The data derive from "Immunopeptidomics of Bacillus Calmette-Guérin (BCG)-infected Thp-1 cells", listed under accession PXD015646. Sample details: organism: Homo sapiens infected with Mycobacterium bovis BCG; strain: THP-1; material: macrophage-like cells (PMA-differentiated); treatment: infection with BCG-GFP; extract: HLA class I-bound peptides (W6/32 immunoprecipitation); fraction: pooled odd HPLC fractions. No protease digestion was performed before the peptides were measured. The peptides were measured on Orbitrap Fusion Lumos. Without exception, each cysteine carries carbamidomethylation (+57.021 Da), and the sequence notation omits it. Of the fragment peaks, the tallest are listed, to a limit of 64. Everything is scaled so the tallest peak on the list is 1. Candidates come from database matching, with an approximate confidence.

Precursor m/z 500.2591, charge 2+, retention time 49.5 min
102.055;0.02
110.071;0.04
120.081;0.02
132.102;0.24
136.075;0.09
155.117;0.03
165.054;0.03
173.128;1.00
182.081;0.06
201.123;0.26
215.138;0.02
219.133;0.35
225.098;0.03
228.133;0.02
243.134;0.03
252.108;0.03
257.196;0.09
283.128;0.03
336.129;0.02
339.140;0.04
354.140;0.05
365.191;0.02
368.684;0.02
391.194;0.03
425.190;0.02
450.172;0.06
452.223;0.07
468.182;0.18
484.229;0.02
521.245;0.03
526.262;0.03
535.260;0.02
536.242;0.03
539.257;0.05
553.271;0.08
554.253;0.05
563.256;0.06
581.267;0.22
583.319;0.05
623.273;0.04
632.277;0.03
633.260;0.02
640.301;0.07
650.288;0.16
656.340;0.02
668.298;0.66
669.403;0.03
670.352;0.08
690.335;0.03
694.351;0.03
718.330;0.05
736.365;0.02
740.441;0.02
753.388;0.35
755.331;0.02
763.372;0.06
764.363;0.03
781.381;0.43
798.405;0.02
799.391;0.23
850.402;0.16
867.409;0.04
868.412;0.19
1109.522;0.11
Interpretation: SLESHNISL (0.99)
Molecular formula: C42H70N12O16
Precursor error: +0.4 ppm
Explained intensity: 78%
Bond coverage: 7 of 8
Protein match: Embigin (EMB, Q6PCB8)
Annotation: [(173.128, "a2"), (668.298, "b6"), (781.381, "b7"), (219.133, "y2"), (753.388, "a7"), (201.123, "b2"), (132.102, "y1"), (799.391, "y7"), (868.412, "b8"), (468.182, "ESHN internal"), (650.288, "b6-H2O"), (850.402, "b8-H2O"), (670.352, "y6"), (452.223, "SHNI internal"), (640.301, "a6"), (763.372, "b7-H2O"), (354.140, "ESH internal"), (583.319, "y5"), (554.253, "b5"), (339.140, "SHN internal"), (110.071, "imm. H"), (225.098, "SH internal"), (526.262, "a5"), (536.242, "b5-H2O"), (243.134, "LE internal"), (252.108, "HN internal"), (391.194, "b7++"), (336.129, "ESH-H2O internal"), (102.055, "imm. E"), (215.138, "LE-CO internal"), (365.191, "HNI internal"), (228.133, "NI internal")]